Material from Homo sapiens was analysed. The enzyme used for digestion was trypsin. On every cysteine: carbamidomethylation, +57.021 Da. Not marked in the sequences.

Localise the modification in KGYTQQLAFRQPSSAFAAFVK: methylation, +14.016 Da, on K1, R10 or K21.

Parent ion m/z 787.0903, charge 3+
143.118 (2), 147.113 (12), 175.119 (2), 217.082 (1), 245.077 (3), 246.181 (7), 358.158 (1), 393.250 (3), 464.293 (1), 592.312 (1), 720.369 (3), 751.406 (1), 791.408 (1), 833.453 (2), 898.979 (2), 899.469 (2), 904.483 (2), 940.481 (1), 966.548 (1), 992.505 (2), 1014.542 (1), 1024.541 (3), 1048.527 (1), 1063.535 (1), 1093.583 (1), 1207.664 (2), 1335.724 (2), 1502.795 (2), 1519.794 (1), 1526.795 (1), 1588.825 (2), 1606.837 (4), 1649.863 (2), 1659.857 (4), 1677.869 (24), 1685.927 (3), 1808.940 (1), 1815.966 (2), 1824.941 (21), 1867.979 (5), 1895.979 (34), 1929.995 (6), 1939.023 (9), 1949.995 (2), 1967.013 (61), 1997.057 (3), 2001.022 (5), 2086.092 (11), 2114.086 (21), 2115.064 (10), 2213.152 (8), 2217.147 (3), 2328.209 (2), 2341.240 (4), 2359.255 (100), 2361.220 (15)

The fragment evidence, b6 at 720.369, y18 at 1997.057 and y20 at 2217.147, agrees with K1 but not with R10. The ions b15 at 1677.869, b17 at 1895.979 and b18 at 1967.013 fit K1 and not K21. K[Methyl]GYTQQLAFRQPSSAFAAFVK, with K1 as the site.

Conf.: 0.90
Fragment annotation: prec (2359.255) | b18 (1967.013) | b17 (1895.979) | b15 (1677.869) | b19 (2114.086) | b16 (1824.941) | y1 (147.113) | a19 (2086.092) | a18 (1939.023) | b20 (2213.152) | y2 (246.181) | a17 (1867.979) | b14 (1606.837) | b15-18 (1659.857) | y20 (2217.147) | y10 (1024.541) | y18 (1997.057) | y3 (393.250) | b6 (720.369) | b14-18 (1588.825) | b11 (1335.724) | b18-17 (1949.995) | b10 (1207.664) | b7 (833.453) | b8 (904.483) | y4 (464.293) | b13 (1519.794) | b13-18(2+) (751.406) | b5 (592.312)